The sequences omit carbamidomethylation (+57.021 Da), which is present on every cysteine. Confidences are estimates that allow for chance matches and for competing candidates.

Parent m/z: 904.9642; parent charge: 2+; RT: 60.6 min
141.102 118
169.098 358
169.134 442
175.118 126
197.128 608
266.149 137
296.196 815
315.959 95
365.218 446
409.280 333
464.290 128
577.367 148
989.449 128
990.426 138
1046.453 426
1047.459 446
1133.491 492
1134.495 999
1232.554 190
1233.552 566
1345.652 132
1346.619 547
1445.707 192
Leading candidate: PAPVVLVSGPEEVCAER (almost certain)
PTMs: only the fixed ones
Calculated monoisotopic mass: 1807.9138 Da
Precursor mass error: +0.0 ppm
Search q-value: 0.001
Neutral mass: 1807.914 Da
Residues whose order the peaks leave open: P1-A2, P10-E16
Fragment matches:
141.102 118 a2
169.098 358 b2
169.134 442 n/a
175.118 126 y1
197.128 608 n/a
266.149 137 b3
296.196 815 int(PVV)
315.959 95 n/a
365.218 446 b4
409.280 333 int(PVVL)
464.290 128 b5
577.367 148 b6
989.449 128 y8
990.426 138 n/a
1046.453 426 y9
1047.459 446 y9+i
1133.491 492 y10
1134.495 999 n/a
1232.554 190 y11
1233.552 566 n/a
1345.652 132 y12
1346.619 547 n/a
1445.707 192 n/a

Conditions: Organism: Microbacterium sp. Proteins were separated by SDS-PAGE, gel bands were excised and digested with trypsin, and peptides were analysed by nanoLC-MS/MS with a 180-min gradient on a Q Exactive HF. Sample details: strain: HG3. The digestion used trypsin. Instrument: Q Exactive HF.